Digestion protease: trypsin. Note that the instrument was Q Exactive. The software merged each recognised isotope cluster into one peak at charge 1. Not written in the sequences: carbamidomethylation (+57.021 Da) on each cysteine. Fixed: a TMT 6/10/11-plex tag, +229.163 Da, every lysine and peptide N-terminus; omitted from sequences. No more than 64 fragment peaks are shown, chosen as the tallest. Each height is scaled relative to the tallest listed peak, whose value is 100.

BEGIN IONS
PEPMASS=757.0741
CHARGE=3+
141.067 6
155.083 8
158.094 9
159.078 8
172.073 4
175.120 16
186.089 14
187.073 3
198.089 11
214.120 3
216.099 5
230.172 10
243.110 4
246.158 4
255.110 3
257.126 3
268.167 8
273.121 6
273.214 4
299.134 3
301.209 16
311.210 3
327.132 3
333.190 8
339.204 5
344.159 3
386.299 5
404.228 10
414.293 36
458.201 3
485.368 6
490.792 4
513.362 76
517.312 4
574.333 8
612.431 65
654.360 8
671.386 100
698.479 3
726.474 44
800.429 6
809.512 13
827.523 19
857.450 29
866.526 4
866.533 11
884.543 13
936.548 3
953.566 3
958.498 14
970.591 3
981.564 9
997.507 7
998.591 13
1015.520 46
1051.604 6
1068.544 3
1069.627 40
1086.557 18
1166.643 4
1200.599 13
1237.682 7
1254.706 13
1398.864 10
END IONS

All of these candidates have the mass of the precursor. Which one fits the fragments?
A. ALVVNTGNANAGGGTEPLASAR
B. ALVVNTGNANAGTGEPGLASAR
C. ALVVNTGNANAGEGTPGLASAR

The answer is B.

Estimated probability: 99%
Interpreted peaks: 671.386 (y7) | 513.362 (b3) | 612.431 (b4) | 1015.520 (y11) | 726.474 (b5) | 1069.627 (b9) | 414.293 (b2) | 857.450 (y9) | 827.523 (b6) | 1086.557 (y12) | 175.120 (y1) | 301.209 (b1) | 186.089 (int(NA)) | 958.498 (y10) | 809.512 (b6-H2O) | 1254.706 (b11) | 1200.599 (y13) | 998.591 (b8) | 884.543 (b7) | 866.533 (b7-H2O) | 198.089 (int(NT-H2O)) | 404.228 (y4) | 230.172 (cleaved tag) | 158.094 (y1-NH3) | 981.564 (b8-NH3) | 654.360 (y7-NH3) | 155.083 (int(PG)) | 159.078 (int(TG)) | 574.333 (y6) | 333.190 (y3) | 268.167 (int(PGL)) | 997.507 (y11-H2O) | 1237.682 (b11-NH3) | 485.368 (a3) | 273.121 (int(NTG)) | 1051.604 (b9-H2O) | 800.429 (y8) | 141.067 (int(TG-H2O)) | 339.204 (int(PGLA)) | 216.099 (int(NT)) | 386.299 (a2) | 273.214 (a1) | 243.110 (int(GNA)) | 1166.643 (b10-NH3) | 172.073 (int(GN)) | 517.312 (y5) | 246.158 (y2) | 214.120 (int(VN)) | 187.073 (int(GE)) | 344.159 (int(TGNA)) | 1068.544 (y12-H2O) | 255.110 (int(NTG-H2O)) | 698.479 (a5) | 257.126 (int(ANA)) | 970.591 (a8)